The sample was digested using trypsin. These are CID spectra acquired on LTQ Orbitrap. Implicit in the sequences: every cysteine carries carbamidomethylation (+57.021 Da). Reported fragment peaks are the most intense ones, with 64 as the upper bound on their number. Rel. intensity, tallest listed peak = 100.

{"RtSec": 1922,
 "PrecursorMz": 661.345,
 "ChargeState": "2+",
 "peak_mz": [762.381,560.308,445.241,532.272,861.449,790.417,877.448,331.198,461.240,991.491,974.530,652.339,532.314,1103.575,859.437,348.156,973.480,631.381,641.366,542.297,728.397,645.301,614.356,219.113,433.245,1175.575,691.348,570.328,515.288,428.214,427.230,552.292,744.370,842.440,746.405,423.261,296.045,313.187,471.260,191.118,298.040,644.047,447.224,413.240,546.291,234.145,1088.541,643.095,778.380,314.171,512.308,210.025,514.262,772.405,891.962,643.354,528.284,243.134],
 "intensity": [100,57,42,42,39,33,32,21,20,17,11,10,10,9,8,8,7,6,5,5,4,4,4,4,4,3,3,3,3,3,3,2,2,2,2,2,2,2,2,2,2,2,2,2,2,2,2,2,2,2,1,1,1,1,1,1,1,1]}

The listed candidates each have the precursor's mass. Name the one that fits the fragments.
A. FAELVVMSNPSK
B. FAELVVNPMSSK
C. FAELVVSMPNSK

(A)
The b and y ion matches total 18 for A, 12 for B and 15 for C.

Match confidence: 0.99
Ions assigned: 191.118 [a2]; 219.113 [b2]; 234.145 [y2]; 243.134 [EL internal]; 313.187 [y3-H2O]; 314.171 [y3-NH3]; 331.198 [y3]; 348.156 [b3]; 413.240 [AELV internal]; 427.230 [y4-H2O]; 428.214 [y4-NH3]; 433.245 [a4]; 445.241 [y4]; 461.240 [b4]; 514.262 [y5-H2O]; 532.272 [y5]; 532.314 [a5]; 542.297 [b5-H2O]; 552.292 [y10 2+]; 560.308 [b5]; 641.366 [b6-H2O]; 645.301 [y6-H2O]; 652.339 [parent-H2O 2+]; 744.370 [y7-H2O]; 762.381 [y7]; 772.405 [b7-H2O]; 790.417 [b7]; 859.437 [b8-H2O]; 861.449 [y8]; 877.448 [b8]; 973.480 [b9-H2O]; 974.530 [y9]; 991.491 [b9]; 1088.541 [b10]; 1103.575 [y10]; 1175.575 [b11]